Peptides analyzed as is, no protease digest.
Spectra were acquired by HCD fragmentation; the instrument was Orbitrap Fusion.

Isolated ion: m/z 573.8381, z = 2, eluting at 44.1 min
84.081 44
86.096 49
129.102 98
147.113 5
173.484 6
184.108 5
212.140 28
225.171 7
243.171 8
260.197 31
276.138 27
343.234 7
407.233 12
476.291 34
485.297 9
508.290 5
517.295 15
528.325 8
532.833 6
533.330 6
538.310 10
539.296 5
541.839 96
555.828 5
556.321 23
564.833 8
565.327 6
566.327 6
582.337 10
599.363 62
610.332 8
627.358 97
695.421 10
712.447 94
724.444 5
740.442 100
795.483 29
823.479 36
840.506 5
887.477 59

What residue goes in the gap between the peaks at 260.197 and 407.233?
The spacing comes out at 147.036. That corresponds to methionine (M) with oxidation, residue mass 147.035.

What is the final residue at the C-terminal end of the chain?
Leucine or isoleucine [L/I].

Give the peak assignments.
260.197 y2, 407.233 y3, 556.321 b6, 627.358 b7, 740.442 b8, 887.477 b9, 508.290 b10²⁺, 243.171 y2-NH3, 343.234 y3-CH4SO, 538.310 b6-H2O, 539.296 b6-NH3, 610.332 b7-NH3, 823.479 b9-CH4SO, 528.325 a6, 599.363 a7, 712.447 a8, 541.839 precursor-CH4SO²⁺, 564.833 precursor-H2O²⁺, 565.327 precursor-NH3²⁺, 84.081 imm(K-NH3), 86.096 imm(L/I)

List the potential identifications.
RLAAGSAIM[Oxidation]KL
Match confidence: 99%

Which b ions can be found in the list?
b6, b7, b8, b9 and b10.